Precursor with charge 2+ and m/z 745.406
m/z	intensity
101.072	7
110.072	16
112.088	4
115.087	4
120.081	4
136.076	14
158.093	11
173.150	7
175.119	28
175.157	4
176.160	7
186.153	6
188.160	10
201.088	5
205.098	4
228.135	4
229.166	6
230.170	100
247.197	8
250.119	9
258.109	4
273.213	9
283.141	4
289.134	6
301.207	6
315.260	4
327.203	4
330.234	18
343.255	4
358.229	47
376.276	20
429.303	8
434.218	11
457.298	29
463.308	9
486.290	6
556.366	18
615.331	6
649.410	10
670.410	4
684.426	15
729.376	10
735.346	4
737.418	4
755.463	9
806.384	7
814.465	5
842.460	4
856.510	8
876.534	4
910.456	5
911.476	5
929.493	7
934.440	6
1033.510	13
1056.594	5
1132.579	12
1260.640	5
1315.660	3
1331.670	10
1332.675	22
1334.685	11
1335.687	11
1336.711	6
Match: [+229.1629]-QVVQATAEQMR [0.99]
Mods: a TMT 6/10/11-plex tag on the N-terminus
Explained intensity: 55%
Backbone bonds with an ion: 8 of 10
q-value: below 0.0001
Peak labels: {"175.119": "y1", "434.218": "y3", "735.346": "y6", "806.384": "y7", "934.440": "y8", "1033.510": "y9", "1132.579": "y10", "358.229": "b1", "457.298": "b2", "556.366": "b3", "684.426": "b4", "755.463": "b5", "856.510": "b6", "1056.594": "b8", "158.093": "y1-NH3", "289.134": "y2-NH3", "330.234": "a1", "429.303": "a2", "327.203": "internal VVQ", "101.072": "imm. Q", "112.088": "imm. R-NH3", "230.170": "cleaved tag"}
Probably mixed in: [+229.1629]-AGQENISVSK[+229.1629] (2+), giving y1 376.276, y2 463.308, b3 486.290, b4 615.331, y4 649.410, b5 729.376, b6 842.460, y6 876.534, b7 929.493

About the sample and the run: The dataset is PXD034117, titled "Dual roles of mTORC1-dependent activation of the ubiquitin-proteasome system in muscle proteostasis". Sample origin: Mus musculus. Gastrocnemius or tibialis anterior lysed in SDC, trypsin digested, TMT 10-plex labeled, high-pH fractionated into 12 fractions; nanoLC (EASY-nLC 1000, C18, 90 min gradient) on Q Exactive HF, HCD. Experimental condition: material: skeletal muscle. Peptides were generated by digestion with trypsin. Tandem mass spectra were obtained on Q Exactive HF.